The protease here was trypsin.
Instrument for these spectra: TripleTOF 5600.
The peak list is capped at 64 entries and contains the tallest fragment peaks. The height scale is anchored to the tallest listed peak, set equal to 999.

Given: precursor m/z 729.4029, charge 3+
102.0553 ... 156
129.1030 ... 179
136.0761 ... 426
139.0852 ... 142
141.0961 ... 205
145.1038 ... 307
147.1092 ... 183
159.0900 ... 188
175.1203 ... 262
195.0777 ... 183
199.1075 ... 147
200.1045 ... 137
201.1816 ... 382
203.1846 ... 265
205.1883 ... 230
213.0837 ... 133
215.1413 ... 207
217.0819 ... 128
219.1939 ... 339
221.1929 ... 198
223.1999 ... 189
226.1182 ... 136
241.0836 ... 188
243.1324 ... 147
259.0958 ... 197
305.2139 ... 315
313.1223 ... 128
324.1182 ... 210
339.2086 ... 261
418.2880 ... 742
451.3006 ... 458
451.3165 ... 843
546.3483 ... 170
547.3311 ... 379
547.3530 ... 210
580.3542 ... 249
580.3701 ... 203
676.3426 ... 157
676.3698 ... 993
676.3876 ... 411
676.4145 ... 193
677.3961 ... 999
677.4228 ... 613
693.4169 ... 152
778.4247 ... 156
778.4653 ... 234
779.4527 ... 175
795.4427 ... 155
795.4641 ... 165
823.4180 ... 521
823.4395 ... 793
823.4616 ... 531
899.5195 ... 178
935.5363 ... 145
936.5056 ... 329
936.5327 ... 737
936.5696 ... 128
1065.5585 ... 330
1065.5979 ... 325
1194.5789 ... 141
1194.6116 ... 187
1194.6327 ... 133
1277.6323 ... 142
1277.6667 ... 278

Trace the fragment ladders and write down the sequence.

Taking the precursor at m/z 729.4029 with its charge of 3+, we get a neutral mass of 2185.187 Da.

y ladder (C-terminus first), start = water + proton (19.018):
y1 451.3165: +432.2987 = K(+304.21)
y2 580.3542: +129.0377 = E
y3 677.4228: +97.0686 = P
y4 778.4653: +101.0425 = T
End of the y ladder to MH+: 1407.73 = unidentified residues

The b ions, taken from the N-terminus, build up from a proton (1.007):
b1 418.2880: +417.2807 = L/I with the terminal +304.21
b2 547.3311: +129.0431 = E
b3 676.3876: +129.0565 = E
b4 823.4395: +147.0519 = F
b5 936.5327: +113.0932 = L/I
b6 1065.5585: +129.0258 = E
b7 1194.6116: +129.0531 = E

From b 1194.6116, y 778.4653 and the neutral mass: 214.12 = a gap (could be L/I + T, in either order)

Reading, N- to C-terminus: (+304.21)-LEEFLEE(214.12 Da)TPEK(+304.21) (unresolved stretches are given as masses). I and L are not distinguished.

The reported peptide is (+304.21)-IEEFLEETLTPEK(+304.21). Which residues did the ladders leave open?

- TL: calculated 214.132, observed 214.12
Peptide mass: 2185.198 Da (calculated).

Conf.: 99%
Assignments:
102.0553,immonium E
339.2086,y(3)++
418.2880,b(1)+
451.3165,y(1)+
547.3311,b(2)+
580.3542,y(2)+
676.3876,b(3)+
677.4228,y(3)+
778.4653,y(4)+
823.4395,b(4)+
936.5327,b(5)+
1065.5585,b(6)+
1194.6116,b(7)+
1277.6667,b(8)-H2O+